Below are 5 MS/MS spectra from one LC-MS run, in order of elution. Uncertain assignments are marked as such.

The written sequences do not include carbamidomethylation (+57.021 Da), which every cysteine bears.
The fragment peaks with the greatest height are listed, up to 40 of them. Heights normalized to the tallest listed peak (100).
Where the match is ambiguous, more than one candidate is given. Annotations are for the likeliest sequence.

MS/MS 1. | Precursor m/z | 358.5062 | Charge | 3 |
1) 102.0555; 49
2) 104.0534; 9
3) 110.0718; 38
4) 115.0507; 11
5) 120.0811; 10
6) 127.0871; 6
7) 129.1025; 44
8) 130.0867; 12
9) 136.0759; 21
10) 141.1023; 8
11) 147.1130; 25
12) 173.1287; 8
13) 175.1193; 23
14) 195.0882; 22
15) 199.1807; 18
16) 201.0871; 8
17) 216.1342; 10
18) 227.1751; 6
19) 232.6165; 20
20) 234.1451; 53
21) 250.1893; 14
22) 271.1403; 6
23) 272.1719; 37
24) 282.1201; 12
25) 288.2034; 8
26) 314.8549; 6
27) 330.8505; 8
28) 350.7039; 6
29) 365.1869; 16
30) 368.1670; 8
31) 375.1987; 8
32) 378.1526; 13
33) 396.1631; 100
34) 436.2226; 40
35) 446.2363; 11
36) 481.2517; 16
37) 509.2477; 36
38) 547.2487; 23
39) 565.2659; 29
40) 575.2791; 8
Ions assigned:
ion	m/z
y1+	147.1130
y2+	234.1451
y3+	365.1869
y4+	436.2226
y5+	565.2659
b2+	195.0882
b3+	282.1201
b4+	396.1631
b5+	509.2477
y1-H2O+	129.1025
y1-NH3+	130.0867
y2-H2O+	216.1342
b4-H2O+	378.1526
a4+	368.1670
a5+	481.2517
internal EA	201.0871
E immonium	102.0555
M immonium	104.0534
H immonium	110.0718
First choice: HGSNIEAMSK, probability 0.99
Mods: none
Mass error: -0.3 ppm
Explained intensity: 67%
Source protein: Acetyl-CoA acetyltransferase, cytosolic (ACAT2, Q9BWD1)
Precursor neutral mass: 1072.497 Da

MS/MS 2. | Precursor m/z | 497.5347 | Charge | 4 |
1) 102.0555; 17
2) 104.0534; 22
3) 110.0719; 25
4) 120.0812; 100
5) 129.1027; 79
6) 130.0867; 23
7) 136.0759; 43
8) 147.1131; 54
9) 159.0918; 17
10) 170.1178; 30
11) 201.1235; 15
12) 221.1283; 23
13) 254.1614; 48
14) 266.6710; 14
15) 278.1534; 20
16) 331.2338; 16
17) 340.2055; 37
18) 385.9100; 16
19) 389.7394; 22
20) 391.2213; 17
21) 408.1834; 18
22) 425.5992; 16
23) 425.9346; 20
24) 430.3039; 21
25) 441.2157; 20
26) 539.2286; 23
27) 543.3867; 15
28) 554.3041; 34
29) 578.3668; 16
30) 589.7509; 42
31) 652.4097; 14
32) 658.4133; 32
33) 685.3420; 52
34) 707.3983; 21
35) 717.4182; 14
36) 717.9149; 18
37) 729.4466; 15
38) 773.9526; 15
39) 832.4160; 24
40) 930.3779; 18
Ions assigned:
ion	m/z
y1+	147.1131
y2+	278.1534
y3+	441.2157
y4+	554.3041
y5+	685.3420
y6+	832.4160
b2+	254.1614
b3+	391.2213
b10++	578.3668
b10+++	385.9100
b12++	717.4182
b13++	773.9526
y1-H2O+	129.1027
y1-NH3+	130.0867
M immonium	104.0534
H immonium	110.0719
F immonium	120.0812
Y immonium	136.0759
b12++ iso1	717.9149
First choice: RPHIKKPLNAFMLYMK, probability 0.99
Mods: none
Mass error: +1.9 ppm
Explained intensity: 59%
Source protein: Lymphoid enhancer-binding factor 1 (LEF1, Q9UJU2)
Precursor neutral mass: 1986.110 Da

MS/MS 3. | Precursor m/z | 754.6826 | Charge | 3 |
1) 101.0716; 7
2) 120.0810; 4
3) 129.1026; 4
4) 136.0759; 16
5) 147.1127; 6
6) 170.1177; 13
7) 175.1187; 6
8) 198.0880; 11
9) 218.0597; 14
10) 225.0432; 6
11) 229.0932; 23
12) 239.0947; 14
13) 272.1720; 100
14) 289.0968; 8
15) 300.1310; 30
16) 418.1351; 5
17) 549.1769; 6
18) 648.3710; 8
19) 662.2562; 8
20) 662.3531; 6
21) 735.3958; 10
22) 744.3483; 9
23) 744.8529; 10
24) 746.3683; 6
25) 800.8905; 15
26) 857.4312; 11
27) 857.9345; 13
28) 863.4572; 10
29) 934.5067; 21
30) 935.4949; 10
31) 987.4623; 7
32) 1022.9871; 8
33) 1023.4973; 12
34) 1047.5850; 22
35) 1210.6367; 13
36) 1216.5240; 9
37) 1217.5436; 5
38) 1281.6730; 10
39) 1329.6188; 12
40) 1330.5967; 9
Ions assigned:
ion	m/z
y1+	175.1187
y2+	272.1720
y13++	744.3483
y14++	800.8905
y15++	857.4312
y17++	987.4623
y18++	1022.9871
b2+	218.0597
b3+	289.0968
b4+	418.1351
b5+	549.1769
b6+	662.2562
Q immonium	101.0716
y13++ iso1	744.8529
y15++ iso1	857.9345
y18++ iso1	1023.4973
First choice: GCAEMIISMDSSQIHSKDPR, probability 0.90
Mods: only the fixed ones
Mass error: +0.9 ppm
Explained intensity: 46%
Source protein: 85/88 kDa calcium-independent phospholipase A2 (PLA2G6, O60733)
Precursor neutral mass: 2261.026 Da

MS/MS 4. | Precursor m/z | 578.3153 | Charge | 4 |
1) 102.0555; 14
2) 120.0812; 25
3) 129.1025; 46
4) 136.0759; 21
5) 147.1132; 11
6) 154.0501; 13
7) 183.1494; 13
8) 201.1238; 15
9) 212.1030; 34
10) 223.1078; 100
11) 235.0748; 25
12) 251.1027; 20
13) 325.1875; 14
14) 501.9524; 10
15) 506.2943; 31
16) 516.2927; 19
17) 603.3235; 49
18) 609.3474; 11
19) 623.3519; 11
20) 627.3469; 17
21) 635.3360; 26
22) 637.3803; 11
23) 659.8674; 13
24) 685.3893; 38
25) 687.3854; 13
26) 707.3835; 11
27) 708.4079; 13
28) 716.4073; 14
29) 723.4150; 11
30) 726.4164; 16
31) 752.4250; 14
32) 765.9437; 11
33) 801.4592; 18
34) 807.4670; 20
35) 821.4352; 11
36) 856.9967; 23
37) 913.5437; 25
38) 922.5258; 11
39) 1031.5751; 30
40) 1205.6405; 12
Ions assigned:
ion	m/z
y1+	147.1132
y5+	506.2943
y6+	635.3360
y8+	821.4352
y10+	1031.5751
y10++	516.2927
y15++	807.4670
y16++	856.9967
y17++	913.5437
y19+++	687.3854
b2+	251.1027
y1-H2O+	129.1025
a2+	223.1078
internal IS	201.1238
internal SM[Oxidation]	235.0748
E immonium	102.0555
Y immonium	136.0759
First choice: SYSM[Oxidation]IVNNLLKPISVEGSSKK, probability 0.90
Mods: oxidation on M4
Mass error: +0.9 ppm
Explained intensity: 54%
Source protein: Calcyclin-binding protein (CACYBP, Q9HB71)
Precursor neutral mass: 2309.232 Da

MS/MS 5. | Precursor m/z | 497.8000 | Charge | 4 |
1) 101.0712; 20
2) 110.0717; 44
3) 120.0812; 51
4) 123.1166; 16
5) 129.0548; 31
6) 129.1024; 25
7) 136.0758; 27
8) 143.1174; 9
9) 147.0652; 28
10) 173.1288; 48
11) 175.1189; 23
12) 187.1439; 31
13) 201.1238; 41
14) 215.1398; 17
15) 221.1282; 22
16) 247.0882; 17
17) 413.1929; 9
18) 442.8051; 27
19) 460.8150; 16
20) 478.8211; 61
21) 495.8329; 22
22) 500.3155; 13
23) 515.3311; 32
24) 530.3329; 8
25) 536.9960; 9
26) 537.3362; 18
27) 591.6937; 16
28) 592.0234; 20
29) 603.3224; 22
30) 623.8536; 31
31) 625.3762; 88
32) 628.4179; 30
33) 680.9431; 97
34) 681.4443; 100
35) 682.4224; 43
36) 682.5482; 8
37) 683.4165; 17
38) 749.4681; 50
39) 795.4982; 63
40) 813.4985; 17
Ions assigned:
ion	m/z
y1+	175.1189
y4+	515.3311
y5+	628.4179
y12++	680.9431
y13++	749.4681
y15+++	592.0234
b2+	215.1398
a2+	187.1439
H immonium	110.0717
F immonium	120.0812
y12++ iso1	681.4443
First choice: ITFQ[Deamidated]HPGRVPLILNLIR, probability 0.55 / ITFQHPGRVPLILNLIR as its M+1 isotope, probability 0.35
Source protein: Mediator of RNA polymerase II transcription subunit 1 (MED1, Q15648)
Precursor neutral mass: 1987.171 Da

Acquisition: This sample is of Homo sapiens origin. Digestion enzyme: trypsin. Fragmentation: HCD.